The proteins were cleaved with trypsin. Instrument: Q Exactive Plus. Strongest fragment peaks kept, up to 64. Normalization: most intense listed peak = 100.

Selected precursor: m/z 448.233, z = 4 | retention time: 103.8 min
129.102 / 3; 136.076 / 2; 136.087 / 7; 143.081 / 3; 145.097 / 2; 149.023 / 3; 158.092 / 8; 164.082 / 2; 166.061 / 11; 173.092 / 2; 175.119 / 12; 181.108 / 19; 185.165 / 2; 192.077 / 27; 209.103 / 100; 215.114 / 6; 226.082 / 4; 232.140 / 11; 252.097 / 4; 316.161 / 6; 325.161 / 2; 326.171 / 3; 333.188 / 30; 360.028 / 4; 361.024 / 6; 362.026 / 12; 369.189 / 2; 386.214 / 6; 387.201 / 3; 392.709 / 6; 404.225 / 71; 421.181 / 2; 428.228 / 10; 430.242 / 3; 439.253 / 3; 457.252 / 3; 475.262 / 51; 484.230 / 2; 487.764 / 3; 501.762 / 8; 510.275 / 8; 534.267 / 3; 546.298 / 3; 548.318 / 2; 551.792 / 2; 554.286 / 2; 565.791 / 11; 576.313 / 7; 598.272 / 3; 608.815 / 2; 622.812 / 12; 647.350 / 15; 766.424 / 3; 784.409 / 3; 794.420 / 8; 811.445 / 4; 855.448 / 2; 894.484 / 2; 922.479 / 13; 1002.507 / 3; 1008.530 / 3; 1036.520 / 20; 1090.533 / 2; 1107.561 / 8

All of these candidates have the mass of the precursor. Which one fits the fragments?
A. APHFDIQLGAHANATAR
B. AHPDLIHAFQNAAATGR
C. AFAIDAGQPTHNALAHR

B: AHPDLIHAFQNAAATGR.

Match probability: 99%
Matched peaks: 175.119 is y(1) +R; 232.140 is y(2) +G; 333.188 is y(3) +T; 404.225 is y(4) +A; 475.262 is y(5) +A; 546.298 is y(6) +A; 457.252 is y(13)^3+; 209.103 is b(2) +AH; 421.181 is b(4) +PD; 534.267 is b(5) +L; 647.350 is b(6) +I; 784.409 is b(7) +H; 392.709 is b(7)^2+; 855.448 is b(8) +A; 428.228 is b(8)^2+; 1002.507 is b(9) +F; 501.762 is b(9)^2+; 565.791 is b(10)^2+ +Q; 622.812 is b(11)^2+ +N; 158.092 is y(1)-17; 215.114 is y(2)-17; 316.161 is y(3)-17; 386.214 is y(4)-18; 387.201 is y(4)-17; 181.108 is a(2); 143.081 is int(AA); 145.097 is int(AT-28); 173.092 is int(AT); 326.171 is int(PDL); 439.253 is int(PDLI); 484.230 is int(HAFQ); 576.313 is int(PDLIH)